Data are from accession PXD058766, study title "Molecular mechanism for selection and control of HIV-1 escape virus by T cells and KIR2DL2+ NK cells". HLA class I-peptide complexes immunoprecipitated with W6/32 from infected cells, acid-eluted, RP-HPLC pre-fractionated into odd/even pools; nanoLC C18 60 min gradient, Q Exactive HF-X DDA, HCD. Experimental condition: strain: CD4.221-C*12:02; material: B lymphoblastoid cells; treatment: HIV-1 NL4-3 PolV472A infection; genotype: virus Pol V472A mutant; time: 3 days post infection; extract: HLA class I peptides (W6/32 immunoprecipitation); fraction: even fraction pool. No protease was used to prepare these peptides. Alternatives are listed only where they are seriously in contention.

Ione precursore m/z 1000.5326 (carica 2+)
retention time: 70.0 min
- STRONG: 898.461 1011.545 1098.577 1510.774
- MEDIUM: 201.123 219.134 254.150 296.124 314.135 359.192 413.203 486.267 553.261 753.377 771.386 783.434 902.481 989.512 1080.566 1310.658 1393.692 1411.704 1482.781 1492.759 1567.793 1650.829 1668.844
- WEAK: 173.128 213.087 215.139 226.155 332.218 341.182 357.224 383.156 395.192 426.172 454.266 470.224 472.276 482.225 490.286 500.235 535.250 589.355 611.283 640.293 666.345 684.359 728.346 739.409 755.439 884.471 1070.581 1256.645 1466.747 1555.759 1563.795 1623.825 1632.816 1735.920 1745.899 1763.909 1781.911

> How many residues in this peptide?
A total of 19 residues.

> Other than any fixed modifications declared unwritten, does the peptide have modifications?
None.

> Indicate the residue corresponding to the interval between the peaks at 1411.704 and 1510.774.
Observed difference: 99.070. Matching residue: valine (V). Residue mass: 99.068.

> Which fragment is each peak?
{"y2 +SL": 219.134, "y3 +L": 332.218, "y5 +GT": 490.286, "y6 +V": 589.355, "y9 +PDT": 902.481, "y10 +S": 989.512, "b2 +LS": 201.123, "b3 +R": 357.224, "b4 +E": 486.267, "b7 +PTV": 783.434, "b8 +D": 898.461, "b9 +I": 1011.545, "b10 +S": 1098.577, "b12 +PD": 1310.658, "b13 +T": 1411.704, "b14 +V": 1510.774, "b15 +G": 1567.793, "b16 +T": 1668.844, "b17 +L": 1781.911, "y5-H2O": 472.276, "y9-H2O": 884.471, "b10-H2O": 1080.566, "b13-H2O": 1393.692, "b14-H2O": 1492.759, "b16-H2O": 1650.829, "b17-H2O": 1763.909, "a2": 173.128, "a7": 755.439, "a10": 1070.581, "a14": 1482.781, "int PD": 213.087, "int TL": 215.139, "int PDT-H2O": 296.124, "int PDT": 314.135, "int TVGT": 359.192, "int PTVD": 413.203, "int PDTVG": 470.224}

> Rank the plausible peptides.
LSREPTVDISPDTVGTLSL
Confidence: 0.99

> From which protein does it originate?
Programmed cell death 6-interacting protein (PDCD6IP, Q8WUM4, Homo sapiens), residues 171 to 189.